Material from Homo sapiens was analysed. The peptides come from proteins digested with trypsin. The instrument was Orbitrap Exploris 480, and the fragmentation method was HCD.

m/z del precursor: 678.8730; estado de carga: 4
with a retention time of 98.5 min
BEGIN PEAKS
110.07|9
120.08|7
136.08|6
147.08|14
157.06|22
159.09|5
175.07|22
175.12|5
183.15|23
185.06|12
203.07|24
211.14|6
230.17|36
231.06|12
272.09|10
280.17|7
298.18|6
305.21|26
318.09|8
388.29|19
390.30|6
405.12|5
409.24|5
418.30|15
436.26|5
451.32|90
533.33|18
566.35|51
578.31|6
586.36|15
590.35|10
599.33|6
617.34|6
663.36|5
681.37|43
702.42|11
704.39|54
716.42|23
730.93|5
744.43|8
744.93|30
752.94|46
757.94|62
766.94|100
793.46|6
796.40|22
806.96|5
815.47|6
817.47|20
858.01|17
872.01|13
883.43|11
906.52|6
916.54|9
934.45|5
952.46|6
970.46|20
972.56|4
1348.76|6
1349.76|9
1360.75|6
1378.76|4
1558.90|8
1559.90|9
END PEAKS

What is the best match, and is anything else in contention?
(tmtpro)-IDGNLVVRPYTPISSDDDK(tmtpro) 99%

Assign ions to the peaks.
136.08 Imm-Y, 147.08 internal SS-CO, 157.06 internal SS-H2O, 175.07 internal SS, 183.15 internal PI-CO, 185.06 internal SD-H2O, 203.07 internal SD, 211.14 internal PI, 231.06 internal DD, 280.17 internal PIS-H2O, 298.18 internal PIS, 305.21 intact tag, 318.09 internal SDD, 390.30 a1, 405.12 internal SSDD, 418.30 b1, 451.32 y1, 533.33 b2, 566.35 y2, 586.36 b8(2+), 590.35 b3, 663.36 y3-H2O, 681.37 y3, 704.39 b4, 716.42 b10(2+), 757.94 b11-H2O(2+), 766.94 b11(2+), 796.40 y4, 815.47 b12(2+), 817.47 b5, 872.01 b13(2+), 883.43 y5, 906.52 b14-H2O(2+), 916.54 b6, 952.46 y6-H2O, 970.46 y6